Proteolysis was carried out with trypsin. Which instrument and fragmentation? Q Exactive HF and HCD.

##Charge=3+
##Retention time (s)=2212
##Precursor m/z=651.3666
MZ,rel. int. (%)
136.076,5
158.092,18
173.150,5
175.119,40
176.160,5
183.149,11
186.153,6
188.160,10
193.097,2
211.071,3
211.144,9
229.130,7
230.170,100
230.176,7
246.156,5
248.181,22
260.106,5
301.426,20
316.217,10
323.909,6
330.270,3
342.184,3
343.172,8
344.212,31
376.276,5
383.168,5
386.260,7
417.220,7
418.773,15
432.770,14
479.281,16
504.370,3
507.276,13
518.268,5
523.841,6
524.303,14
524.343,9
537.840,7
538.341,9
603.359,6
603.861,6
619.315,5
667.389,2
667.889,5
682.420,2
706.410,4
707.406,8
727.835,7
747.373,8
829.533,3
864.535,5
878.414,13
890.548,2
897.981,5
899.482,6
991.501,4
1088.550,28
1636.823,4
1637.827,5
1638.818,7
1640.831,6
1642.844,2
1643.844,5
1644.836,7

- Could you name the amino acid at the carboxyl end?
  The residue is arginine (R).

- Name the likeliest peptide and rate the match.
  (+229.16)-NYK(+229.16)PIMQTTGNAR
Posterior probability: 99%
Alternatives: -

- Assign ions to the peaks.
  136.076 imm Y; 158.092 y_1-NH3; 175.119 y_1; 183.149 int(PI-CO); 211.144 int(PI); 229.130 y_2-NH3; 230.170 tag ion; 246.156 y_2; 260.106 int(MQ); 316.217 a_1; 342.184 int(PIM); 343.172 y_3-NH3; 344.212 b_1; 417.220 y_4; 432.770 b_3^2+; 479.281 a_2; 507.276 b_2; 518.268 y_5; 537.840 b_5^2+; 603.359 b_6^2+; 603.861 b_6^2+ 13C; 619.315 y_6; 667.389 b_7^2+; 747.373 y_7; 864.535 b_3; 878.414 y_8; 991.501 y_9; 1088.550 y_10

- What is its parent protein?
  Neutral cholesterol ester hydrolase 1 (Nceh1, Q8BLF1), residues 299 to 311.

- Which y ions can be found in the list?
  y1, y2, y4, y5, y6, y7, y8, y9 and y10.

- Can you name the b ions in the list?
  b1, b2, b3, b5, b6 and b7.